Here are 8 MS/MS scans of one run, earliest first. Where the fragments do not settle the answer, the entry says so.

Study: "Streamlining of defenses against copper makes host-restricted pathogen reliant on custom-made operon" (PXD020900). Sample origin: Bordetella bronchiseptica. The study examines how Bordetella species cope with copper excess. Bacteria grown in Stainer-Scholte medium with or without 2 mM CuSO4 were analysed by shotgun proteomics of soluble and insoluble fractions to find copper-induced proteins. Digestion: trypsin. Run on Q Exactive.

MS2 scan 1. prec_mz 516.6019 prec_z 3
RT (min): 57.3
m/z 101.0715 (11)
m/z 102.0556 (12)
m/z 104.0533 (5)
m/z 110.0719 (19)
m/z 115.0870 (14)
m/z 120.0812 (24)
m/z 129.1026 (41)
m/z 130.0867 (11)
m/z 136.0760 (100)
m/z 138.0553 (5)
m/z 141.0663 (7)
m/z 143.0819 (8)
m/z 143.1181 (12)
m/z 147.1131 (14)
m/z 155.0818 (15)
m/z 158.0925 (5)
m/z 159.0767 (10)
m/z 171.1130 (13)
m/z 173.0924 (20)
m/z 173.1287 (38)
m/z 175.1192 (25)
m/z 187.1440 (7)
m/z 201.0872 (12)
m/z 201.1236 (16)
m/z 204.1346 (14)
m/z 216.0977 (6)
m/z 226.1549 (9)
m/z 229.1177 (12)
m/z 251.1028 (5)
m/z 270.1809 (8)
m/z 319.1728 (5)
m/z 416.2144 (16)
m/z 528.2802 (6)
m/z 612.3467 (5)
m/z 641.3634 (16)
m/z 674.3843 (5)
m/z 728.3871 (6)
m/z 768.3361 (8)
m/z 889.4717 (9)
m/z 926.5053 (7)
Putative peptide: unidentified

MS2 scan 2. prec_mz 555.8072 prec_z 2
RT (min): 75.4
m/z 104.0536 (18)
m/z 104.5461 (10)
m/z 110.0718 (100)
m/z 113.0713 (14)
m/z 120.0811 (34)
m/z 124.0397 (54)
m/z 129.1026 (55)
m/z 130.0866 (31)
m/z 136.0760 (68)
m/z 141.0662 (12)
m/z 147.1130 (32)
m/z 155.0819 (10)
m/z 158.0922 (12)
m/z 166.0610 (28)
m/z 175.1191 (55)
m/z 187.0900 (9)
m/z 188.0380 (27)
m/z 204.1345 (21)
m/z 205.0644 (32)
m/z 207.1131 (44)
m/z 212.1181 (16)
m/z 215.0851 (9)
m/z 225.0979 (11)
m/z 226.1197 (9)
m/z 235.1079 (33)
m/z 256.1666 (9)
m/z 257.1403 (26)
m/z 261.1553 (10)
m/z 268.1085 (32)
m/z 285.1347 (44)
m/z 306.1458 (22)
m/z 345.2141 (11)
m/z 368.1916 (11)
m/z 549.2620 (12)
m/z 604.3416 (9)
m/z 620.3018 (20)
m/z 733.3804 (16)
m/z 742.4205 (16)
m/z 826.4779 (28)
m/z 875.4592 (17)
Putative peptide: FHPGVNVGVGK (confidence 0.70) / anything else (confidence 0.30)
What each peak is: 110.0718 = imm(H), 120.0811 = imm(F), 129.1026 = y1-H2O, 130.0866 = y1-NH3, 147.1130 = y1, 204.1345 = y2, 256.1666 = int VGV, 257.1403 = a2, 285.1347 = b2, 368.1916 = int PGVN, 733.3804 = b7-H2O, 826.4779 = y9
Probable second peptide in the scan: AYAALATSADR [z=2] - 175.1191 = y1, 235.1079 = b2, 306.1458 = b3, 549.2620 = y5, 620.3018 = y6, 875.4592 = y9

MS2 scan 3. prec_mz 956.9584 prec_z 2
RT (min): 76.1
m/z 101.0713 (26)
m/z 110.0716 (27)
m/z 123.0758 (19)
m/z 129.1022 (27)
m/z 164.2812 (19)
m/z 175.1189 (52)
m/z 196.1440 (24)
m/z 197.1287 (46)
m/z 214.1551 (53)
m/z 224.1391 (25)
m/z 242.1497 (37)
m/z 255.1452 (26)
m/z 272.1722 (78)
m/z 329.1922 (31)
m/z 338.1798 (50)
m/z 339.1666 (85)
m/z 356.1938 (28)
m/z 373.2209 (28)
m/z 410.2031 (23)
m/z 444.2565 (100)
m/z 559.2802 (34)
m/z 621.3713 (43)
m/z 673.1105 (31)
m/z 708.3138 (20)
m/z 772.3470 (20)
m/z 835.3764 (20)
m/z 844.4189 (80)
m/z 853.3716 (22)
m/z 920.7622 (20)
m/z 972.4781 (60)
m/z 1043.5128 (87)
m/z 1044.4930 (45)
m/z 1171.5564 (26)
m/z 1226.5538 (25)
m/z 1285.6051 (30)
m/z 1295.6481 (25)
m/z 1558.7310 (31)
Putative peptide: unidentified

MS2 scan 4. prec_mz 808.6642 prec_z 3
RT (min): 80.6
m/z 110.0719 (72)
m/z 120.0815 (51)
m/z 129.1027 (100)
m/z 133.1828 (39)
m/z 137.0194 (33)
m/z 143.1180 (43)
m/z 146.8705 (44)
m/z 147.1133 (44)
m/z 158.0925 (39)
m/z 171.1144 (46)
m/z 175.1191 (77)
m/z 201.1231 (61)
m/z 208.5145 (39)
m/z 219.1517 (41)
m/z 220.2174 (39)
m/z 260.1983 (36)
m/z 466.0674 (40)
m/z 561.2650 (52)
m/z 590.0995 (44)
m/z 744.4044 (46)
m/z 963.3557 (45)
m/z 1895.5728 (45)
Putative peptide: unidentified

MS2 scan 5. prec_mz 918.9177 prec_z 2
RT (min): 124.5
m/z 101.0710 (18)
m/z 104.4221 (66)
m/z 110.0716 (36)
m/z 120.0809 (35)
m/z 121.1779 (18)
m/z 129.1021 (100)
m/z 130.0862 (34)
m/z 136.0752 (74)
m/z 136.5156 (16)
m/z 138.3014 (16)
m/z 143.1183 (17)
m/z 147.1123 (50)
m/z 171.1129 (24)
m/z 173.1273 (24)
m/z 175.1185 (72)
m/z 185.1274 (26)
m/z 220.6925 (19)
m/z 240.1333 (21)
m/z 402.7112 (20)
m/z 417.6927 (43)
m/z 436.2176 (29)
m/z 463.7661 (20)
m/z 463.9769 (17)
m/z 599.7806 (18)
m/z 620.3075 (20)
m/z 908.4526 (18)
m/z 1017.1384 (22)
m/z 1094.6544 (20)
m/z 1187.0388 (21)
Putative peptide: none found

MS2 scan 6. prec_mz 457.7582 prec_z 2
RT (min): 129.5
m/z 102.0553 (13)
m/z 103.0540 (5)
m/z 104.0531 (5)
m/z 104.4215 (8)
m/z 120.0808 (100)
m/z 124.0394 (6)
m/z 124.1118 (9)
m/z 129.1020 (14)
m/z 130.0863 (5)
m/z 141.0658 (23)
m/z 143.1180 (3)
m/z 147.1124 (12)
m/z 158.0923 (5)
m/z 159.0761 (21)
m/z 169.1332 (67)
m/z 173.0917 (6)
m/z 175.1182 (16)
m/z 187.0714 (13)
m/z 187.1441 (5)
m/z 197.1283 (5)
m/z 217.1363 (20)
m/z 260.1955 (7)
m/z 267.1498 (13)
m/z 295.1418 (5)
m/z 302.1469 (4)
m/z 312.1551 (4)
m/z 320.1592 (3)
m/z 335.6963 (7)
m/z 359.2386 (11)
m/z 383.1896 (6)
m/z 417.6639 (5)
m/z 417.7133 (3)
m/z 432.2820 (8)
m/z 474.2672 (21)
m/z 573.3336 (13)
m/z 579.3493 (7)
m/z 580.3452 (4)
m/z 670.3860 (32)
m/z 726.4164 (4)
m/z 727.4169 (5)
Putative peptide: LMPVDALR (confidence 0.90)
Calculated mass: 913.5055 Da
Precursor error: -4.0 ppm
What each peak is: 104.0531 = imm(M), 158.0923 = y1-NH3, 175.1182 = y1, 217.1363 = a2, 312.1551 = int PVD, 335.6963 = y6 2+, 359.2386 = y3, 383.1896 = int PVDA, 474.2672 = y4, 573.3336 = y5, 670.3860 = y6

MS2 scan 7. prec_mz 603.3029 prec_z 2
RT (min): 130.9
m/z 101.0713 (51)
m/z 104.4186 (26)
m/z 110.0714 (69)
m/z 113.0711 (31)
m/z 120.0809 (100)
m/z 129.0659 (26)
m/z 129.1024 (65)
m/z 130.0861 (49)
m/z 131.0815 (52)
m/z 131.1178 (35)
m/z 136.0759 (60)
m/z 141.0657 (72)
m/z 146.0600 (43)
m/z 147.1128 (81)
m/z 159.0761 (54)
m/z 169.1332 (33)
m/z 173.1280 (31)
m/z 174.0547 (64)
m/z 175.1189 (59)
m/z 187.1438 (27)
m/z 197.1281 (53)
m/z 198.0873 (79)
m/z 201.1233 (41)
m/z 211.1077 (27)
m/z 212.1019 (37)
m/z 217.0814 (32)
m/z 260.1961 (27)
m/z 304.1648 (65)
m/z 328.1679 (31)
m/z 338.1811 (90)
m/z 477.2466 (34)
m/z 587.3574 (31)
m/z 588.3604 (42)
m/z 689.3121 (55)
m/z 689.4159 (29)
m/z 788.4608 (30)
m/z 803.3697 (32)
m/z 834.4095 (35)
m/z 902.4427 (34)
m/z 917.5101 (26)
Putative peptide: no peptide assigned

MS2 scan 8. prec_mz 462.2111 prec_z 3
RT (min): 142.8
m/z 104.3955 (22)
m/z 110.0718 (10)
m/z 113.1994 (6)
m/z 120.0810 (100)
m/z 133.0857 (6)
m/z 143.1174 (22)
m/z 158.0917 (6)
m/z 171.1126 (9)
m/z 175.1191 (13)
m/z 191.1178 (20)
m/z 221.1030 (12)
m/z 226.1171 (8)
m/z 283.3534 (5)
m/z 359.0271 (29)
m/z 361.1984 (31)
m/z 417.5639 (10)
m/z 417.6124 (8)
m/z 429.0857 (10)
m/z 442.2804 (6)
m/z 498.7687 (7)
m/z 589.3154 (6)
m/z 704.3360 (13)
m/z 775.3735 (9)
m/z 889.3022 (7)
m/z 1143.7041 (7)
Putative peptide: unassigned